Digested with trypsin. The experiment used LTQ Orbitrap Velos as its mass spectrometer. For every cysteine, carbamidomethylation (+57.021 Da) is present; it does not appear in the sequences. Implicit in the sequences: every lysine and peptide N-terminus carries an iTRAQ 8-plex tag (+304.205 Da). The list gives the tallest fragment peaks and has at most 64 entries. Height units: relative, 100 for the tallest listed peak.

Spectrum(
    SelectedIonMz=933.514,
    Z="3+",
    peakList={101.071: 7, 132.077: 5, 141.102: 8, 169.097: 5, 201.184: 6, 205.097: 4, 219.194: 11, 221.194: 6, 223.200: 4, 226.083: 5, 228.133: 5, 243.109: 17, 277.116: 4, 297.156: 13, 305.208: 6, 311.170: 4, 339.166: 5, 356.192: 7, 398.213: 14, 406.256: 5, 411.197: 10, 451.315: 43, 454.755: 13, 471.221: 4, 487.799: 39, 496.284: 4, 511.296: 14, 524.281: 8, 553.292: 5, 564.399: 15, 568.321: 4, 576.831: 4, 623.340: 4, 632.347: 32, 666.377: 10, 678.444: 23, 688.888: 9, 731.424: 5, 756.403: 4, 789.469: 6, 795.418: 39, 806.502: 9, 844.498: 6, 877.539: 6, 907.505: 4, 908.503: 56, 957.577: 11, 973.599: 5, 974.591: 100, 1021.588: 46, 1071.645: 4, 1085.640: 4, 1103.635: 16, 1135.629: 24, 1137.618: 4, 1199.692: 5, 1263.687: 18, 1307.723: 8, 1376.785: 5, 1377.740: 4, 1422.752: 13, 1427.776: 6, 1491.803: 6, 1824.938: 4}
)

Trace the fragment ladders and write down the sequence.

Given a precursor m/z of 933.514 and a charge of 3+, the neutral mass equals 2797.520 Da.

y series | from C-terminus | start H2O + H+ (19.018):
y1 451.315: +432.297 = K(+304.21)
y2 564.399: +113.084 = L/I
y3 678.444: +114.045 = N
y4 806.502: +128.058 = Q
y5 877.539: +71.037 = A
y6 974.591: +97.052 = P
y7 1103.635: +129.044 = E
y9 1307.723: +204.088 = a gap, perhaps F + G
y10 1422.752: +115.029 = D
Interval from the last y ion to the full peptide (MH+): 1375.78 = an unread stretch

b series from the N-terminal end, starting value H+ (1.007):
b1 406.256: +405.249 = T with the terminal +304.21
b2 553.292: +147.036 = M(+15.99)
b3 666.377: +113.085 = L/I
b4 795.418: +129.041 = E
b5 908.503: +113.085 = L/I
b6 1021.588: +113.085 = L/I
b7 1135.629: +114.041 = N
b8 1263.687: +128.058 = Q
b9 1376.785: +113.098 = L/I
b10 1491.803: +115.018 = D
b ion 1824.938: +333.135 = a gap, perhaps F + W

Together the steps give TM(+15.99)LELLNQLD[204.088]EPAQNLK, with each open stretch written as its mass. Mass does not tell L from I, so L stands for either.

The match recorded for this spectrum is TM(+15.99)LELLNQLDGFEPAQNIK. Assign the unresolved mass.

GF weighs 204.090, for the gap of 204.088.
Peptide mass: 2797.515 Da (calculated).

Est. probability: 0.99
Peak labels: imm. Q 101.071; int. PA-CO 141.102; int. PA 169.097; int. GF 205.097; int. LN 228.133; int. NQ 243.109; int. FE 277.116; int. PAQ 297.156; int. LNQ 356.192; b(1) 406.256; int. PAQN 411.197; y(1) 451.315; int. NQLD 471.221; y(6)²⁺ 487.799; int. PAQNI 524.281; b(2) 553.292; y(2) 564.399; b(3) 666.377; y(3) 678.444; b(4)-CH4SO 731.424; y(4)-NH3 789.469; b(4) 795.418; y(4) 806.502; y(5) 877.539; b(5) 908.503; y(6) 974.591; b(6) 1021.588; y(7) 1103.635; b(7) 1135.629; b(8)-CH4SO 1199.692; b(8) 1263.687; y(9) 1307.723; b(9) 1376.785; y(10) 1422.752; b(10) 1491.803; b(13) 1824.938